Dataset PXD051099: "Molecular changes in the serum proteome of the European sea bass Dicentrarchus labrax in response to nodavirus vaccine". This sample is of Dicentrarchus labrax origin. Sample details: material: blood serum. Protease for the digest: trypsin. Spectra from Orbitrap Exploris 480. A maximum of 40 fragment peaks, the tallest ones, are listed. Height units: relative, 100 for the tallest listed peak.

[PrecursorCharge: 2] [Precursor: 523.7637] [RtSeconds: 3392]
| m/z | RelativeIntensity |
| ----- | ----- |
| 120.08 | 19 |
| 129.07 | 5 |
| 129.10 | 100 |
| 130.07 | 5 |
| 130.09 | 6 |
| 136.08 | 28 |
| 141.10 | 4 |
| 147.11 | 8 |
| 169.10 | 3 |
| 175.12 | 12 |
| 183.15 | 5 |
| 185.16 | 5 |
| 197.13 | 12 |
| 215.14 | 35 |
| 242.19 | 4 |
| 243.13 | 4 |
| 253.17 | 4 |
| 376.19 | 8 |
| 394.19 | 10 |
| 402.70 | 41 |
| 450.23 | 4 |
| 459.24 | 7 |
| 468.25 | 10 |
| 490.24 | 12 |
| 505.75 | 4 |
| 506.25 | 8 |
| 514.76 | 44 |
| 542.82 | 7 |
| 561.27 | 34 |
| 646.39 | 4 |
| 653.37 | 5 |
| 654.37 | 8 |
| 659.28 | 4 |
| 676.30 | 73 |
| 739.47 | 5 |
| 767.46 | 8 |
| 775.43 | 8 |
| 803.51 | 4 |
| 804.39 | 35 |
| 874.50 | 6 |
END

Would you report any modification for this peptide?
No, none to report.

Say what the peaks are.
mz,ion
175.12,y1 +R
376.19,y3 +SN
490.24,y4 +N
561.27,y5 +A
676.30,y6 +D
804.39,y7 +K
402.70,y7^2+
459.24,y8^2+ +I
243.13,b2 +EI
659.28,y6-17
394.19,y7-17^2+
468.25,b4-18
215.14,a2
514.76,precursor-18^2+
242.19,internal IK

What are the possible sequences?
EIKDANSNR [99%]